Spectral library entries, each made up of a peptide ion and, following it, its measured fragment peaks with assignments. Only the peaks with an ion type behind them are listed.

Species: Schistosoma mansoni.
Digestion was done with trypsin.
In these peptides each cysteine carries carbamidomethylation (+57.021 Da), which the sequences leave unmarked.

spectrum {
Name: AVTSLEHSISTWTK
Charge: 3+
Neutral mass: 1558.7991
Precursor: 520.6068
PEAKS
- 110.070 ... 35 [imm. H]
- 116.071 ... 2 [y2-NH3 2+]
- 129.102 ... 26 [y1-H2O]
- 130.086 ... 16 [y1-NH3]
- 143.118 ... 100 [a2]
- 147.113 ... 19 [y1]
- 159.092 ... 22 [imm. W]
- 161.092 ... 6 [internal TS-CO]
- 171.076 ... 2 [internal TS-H2O]
- 171.113 ... 21 [b2]
- 173.129 ... 12 [internal VT-CO]
- 183.113 ... 3 [internal VT-H2O]
- 189.087 ... 8 [internal TS]
- 201.123 ... 13 [internal VT]
- 230.150 ... 6 [y2-H2O]
- 248.160 ... 21 [y2]
- 249.098 ... 3 [internal EH-H2O]
- 267.110 ... 5 [internal EH]
- 284.160 ... 10 [internal TSL-H2O]
- 288.135 ... 2 [internal TW]
- 302.172 ... 2 [internal TSL]
- 413.211 ... 2 [b8 2+]
- 417.216 ... 2 [y3-NH3]
- 434.241 ... 6 [y3]
- 467.226 ... 5 [internal SLEH]
- 535.287 ... 4 [y4]
- 622.322 ... 18 [y5]
- 735.404 ... 12 [y6]
- 804.425 ... 3 [y7-H2O]
- 822.435 ... 40 [y7]
- 941.484 ... 5 [y8-H2O]
- 959.495 ... 25 [y8]
- 1071.521 ... 3 [y9-NH3]
- 1088.535 ... 15 [y9]
}
Confidence in the match: firm, 99%

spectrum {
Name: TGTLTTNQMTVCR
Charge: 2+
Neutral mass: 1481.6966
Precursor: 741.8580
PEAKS
- 158.093 ... 2 [y1-NH3]
- 159.077 ... 10 [b2]
- 175.119 ... 9 [y1]
- 187.144 ... 7 [internal TL-CO]
- 197.129 ... 2 [internal TL-H2O]
- 215.139 ... 3 [internal TL]
- 232.129 ... 2 [a3]
- 242.114 ... 26 [b3-H2O]
- 260.124 ... 22 [b3]
- 318.124 ... 5 [y2-NH3]
- 335.149 ... 13 [y2]
- 344.158 ... 1 [internal TNQ]
- 345.215 ... 1 [a4]
- 355.198 ... 8 [b4-H2O]
- 373.208 ... 2 [b4]
- 434.219 ... 7 [y3]
- 456.248 ... 2 [b5-H2O]
- 474.258 ... 2 [b5]
- 535.267 ... 20 [y4]
- 648.291 ... 1 [y5-H2O]
- 653.817 ... 2 [y11-H2O 2+]
- 666.307 ... 26 [y5]
- 777.339 ... 2 [y6-NH3]
- 794.363 ... 25 [y6]
- 891.380 ... 4 [y7-NH3]
- 908.410 ... 42 [y7]
- 991.443 ... 2 [y8-H2O]
- 992.430 ... 2 [y8-NH3]
- 1009.456 ... 73 [y8]
- 1092.498 ... 5 [y9-H2O]
- 1093.478 ... 7 [y9-NH3]
- 1110.503 ... 100 [y9]
- 1223.588 ... 17 [y10]
- 1324.644 ... 2 [y11]
}
Confidence in the match: firm, 99%

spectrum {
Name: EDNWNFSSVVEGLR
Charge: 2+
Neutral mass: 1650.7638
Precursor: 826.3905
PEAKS
- 120.081 ... 17 [imm. F]
- 158.093 ... 4 [y1-NH3]
- 175.119 ... 18 [y1]
- 227.067 ... 7 [b2-H2O]
- 245.078 ... 9 [b2]
- 341.110 ... 18 [b3-H2O]
- 345.225 ... 28 [y3]
- 359.121 ... 8 [b3]
- 474.268 ... 21 [y4]
- 573.338 ... 25 [y5]
- 672.402 ... 5 [y6]
- 759.437 ... 19 [y7]
- 846.467 ... 100 [y8]
- 993.534 ... 77 [y9]
- 1090.562 ... 9 [y10-NH3]
- 1107.573 ... 83 [y10]
}
Confidence in the match: firm, 99%

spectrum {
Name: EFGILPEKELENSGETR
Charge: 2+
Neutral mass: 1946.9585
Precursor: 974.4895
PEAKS
- 143.118 ... 4 [internal GI-CO]
- 171.113 ... 2 [internal GI]
- 175.119 ... 3 [y1]
- 227.102 ... 3 [internal PE]
- 249.123 ... 3 [a2]
- 259.107 ... 8 [b2-H2O]
- 276.166 ... 5 [y2]
- 277.118 ... 2 [b2]
- 316.129 ... 3 [b3-H2O]
- 318.181 ... 2 [internal FGI]
- 334.139 ... 15 [b3]
- 355.198 ... 3 [internal PEK]
- 419.229 ... 10 [a4]
- 429.214 ... 3 [b4-H2O]
- 447.224 ... 7 [b4]
- 462.231 ... 1 [y4]
- 597.325 ... 1 [internal PEKEL]
- 663.306 ... 7 [y6]
- 694.837 ... 4 [y12 2+]
- 751.375 ... 1 [y13 2+]
- 792.345 ... 5 [y7]
- 905.430 ... 10 [y8]
- 965.479 ... 2 [precursor-H2O 2+]
- 1034.476 ... 11 [y9]
- 1162.571 ... 11 [y10]
- 1291.616 ... 5 [y11]
- 1370.655 ... 2 [y12-H2O]
- 1371.634 ... 4 [y12-NH3]
- 1388.665 ... 100 [y12]
- 1501.746 ... 17 [y13]
}
Confidence in the match: firm, 99%

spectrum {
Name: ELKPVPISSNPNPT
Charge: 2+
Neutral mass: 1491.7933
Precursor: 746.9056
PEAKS
- 169.133 ... 5 [internal PV-CO]
- 183.149 ... 5 [internal PI-CO]
- 184.108 ... 4 [internal NP-CO]
- 197.128 ... 4 [internal PV]
- 199.108 ... 6 [y2-H2O]
- 201.123 ... 4 [internal IS]
- 202.082 ... 1 [internal SN]
- 211.144 ... 3 [internal PI]
- 212.103 ... 20 [internal NP]
- 215.139 ... 5 [a2]
- 217.118 ... 100 [y2]
- 280.164 ... 1 [internal PIS-H2O]
- 289.114 ... 1 [internal SSN]
- 298.176 ... 5 [internal PIS]
- 314.135 ... 1 [y3-NH3]
- 325.223 ... 6 [internal KPV]
- 326.147 ... 1 [internal NPN]
- 331.160 ... 2 [y3]
- 353.218 ... 5 [b3-H2O]
- 371.229 ... 2 [b3]
- 407.265 ... 4 [internal PVPI]
- 411.187 ... 2 [y4-NH3]
- 428.214 ... 10 [y4]
- 450.272 ... 1 [b4-H2O]
- 468.281 ... 2 [b4]
- 494.300 ... 1 [internal PVPIS]
- 499.251 ... 8 [internal PISSN]
- 549.339 ... 14 [b5-H2O]
- 567.350 ... 16 [b5]
- 749.492 ... 1 [a7]
- 759.474 ... 6 [b7-H2O]
- 777.486 ... 4 [b7]
- 926.458 ... 4 [y9]
- 933.536 ... 1 [b9-H2O]
- 951.549 ... 2 [b9]
- 1047.581 ... 13 [b10-H2O]
- 1065.595 ... 22 [b10]
- 1258.671 ... 10 [b12-H2O]
- 1276.690 ... 24 [b12]
}
Confidence in the match: firm, 99%

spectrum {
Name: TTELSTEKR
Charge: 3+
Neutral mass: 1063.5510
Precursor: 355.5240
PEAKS
- 74.059 ... 70 [a1]
- 84.045 ... 27 [imm. E-H2O]
- 84.081 ... 8 [imm. K-NH3]
- 86.097 ... 35 [imm. L/I]
- 102.055 ... 12 [imm. E]
- 112.087 ... 1 [imm. R-NH3]
- 173.128 ... 2 [internal LS-CO]
- 175.108 ... 18 [a2]
- 175.119 ... 24 [y1]
- 185.092 ... 10 [b2-H2O]
- 201.124 ... 4 [internal LS]
- 203.103 ... 33 [b2]
- 213.087 ... 7 [internal TE-H2O]
- 215.139 ... 27 [internal EL-CO]
- 225.123 ... 4 [internal EL-H2O]
- 231.098 ... 23 [internal TE]
- 240.134 ... 1 [internal EK-H2O]
- 243.134 ... 2 [internal EL]
- 258.146 ... 1 [internal EK]
- 286.187 ... 2 [y2-NH3]
- 303.214 ... 30 [y2]
- 310.672 ... 2 [y5 2+]
- 367.215 ... 2 [y6 2+]
- 414.248 ... 1 [y3-H2O]
- 432.256 ... 15 [y3]
- 515.292 ... 2 [y4-H2O]
- 533.305 ... 27 [y4]
- 602.329 ... 4 [y5-H2O]
- 603.310 ... 3 [y5-NH3]
- 620.336 ... 100 [y5]
- 715.416 ... 2 [y6-H2O]
- 733.419 ... 49 [y6]
- 844.453 ... 5 [y7-H2O]
- 862.464 ... 2 [y7]
}
Confidence in the match: firm, 99%